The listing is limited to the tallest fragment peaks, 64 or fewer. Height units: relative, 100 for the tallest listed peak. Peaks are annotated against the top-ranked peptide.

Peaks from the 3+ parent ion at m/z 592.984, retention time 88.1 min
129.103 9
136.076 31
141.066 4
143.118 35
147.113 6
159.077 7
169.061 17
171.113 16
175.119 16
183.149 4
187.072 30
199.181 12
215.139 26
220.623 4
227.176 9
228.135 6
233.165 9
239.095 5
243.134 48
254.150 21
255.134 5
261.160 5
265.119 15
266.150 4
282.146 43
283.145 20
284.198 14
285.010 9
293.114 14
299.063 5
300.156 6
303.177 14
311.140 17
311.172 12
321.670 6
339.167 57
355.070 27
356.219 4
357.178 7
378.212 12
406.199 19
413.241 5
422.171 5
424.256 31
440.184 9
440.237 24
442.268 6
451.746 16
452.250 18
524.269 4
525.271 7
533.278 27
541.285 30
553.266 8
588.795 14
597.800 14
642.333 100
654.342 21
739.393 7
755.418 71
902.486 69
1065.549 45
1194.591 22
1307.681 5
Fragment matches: 175.119 y1 +R | 303.177 y3 +GA | 440.237 y4 +H | 220.623 y4^2+ | 541.285 y5 +T | 642.333 y6 +T | 321.670 y6^2+ | 755.418 y7 +I | 378.212 y7^2+ | 902.486 y8 +F | 451.746 y8^2+ | 1065.549 y9 +Y | 533.278 y9^2+ | 1194.591 y10 +E | 597.800 y10^2+ | 1307.681 y11 +L | 654.342 y11^2+ | 739.393 y13^2+ +GI | 187.072 b2 +EG | 300.156 b3 +L | 357.178 b4 +G | 524.269 y9-H2O^2+ | 588.795 y10-H2O^2+ | 169.061 b2-H2O | 282.146 b3-H2O | 339.167 b4-H2O | 452.250 b5-H2O | 159.077 a2 | 143.118 int. GL-CO | 171.113 int. GL | 199.181 int. IL-CO | 215.139 int. IT | 227.176 int. IL | 228.135 int. GLG | 233.165 int. FI-CO | 243.134 int. LE | 261.160 int. FI | 265.119 int. EY-CO | 283.145 int. YF-CO | 284.198 int. LGI | 293.114 int. EY | 311.140 int. YF | 356.219 int. ILE | 406.199 int. LEY | 413.241 int. GILE | 422.171 int. EYF-H2O | 440.184 int. EYF | 525.271 int. YFIT | 553.266 int. LEYF | 136.076 imm(Y)
Match: EGLGILEYFITTHGAR
Posterior probability: 0.99
Lower-ranked matches: none
Modifications: none; Formula: C81H125N21O24; Theoretical neutral mass: 1775.9206 Da; Bonds covered: 13 of 15; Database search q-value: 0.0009; Residues the ladder does not order: E1-G2, G14-A15

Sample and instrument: Sample details: material: groundwater filter biomass (0.2 µm); setting: karstic carbonate rock aquifer groundwater; extract: phenol-chloroform protein extract, in-gel tryptic digest. Digestion of the proteins employed trypsin. Spectra were recorded on Q Exactive HF using HCD fragmentation.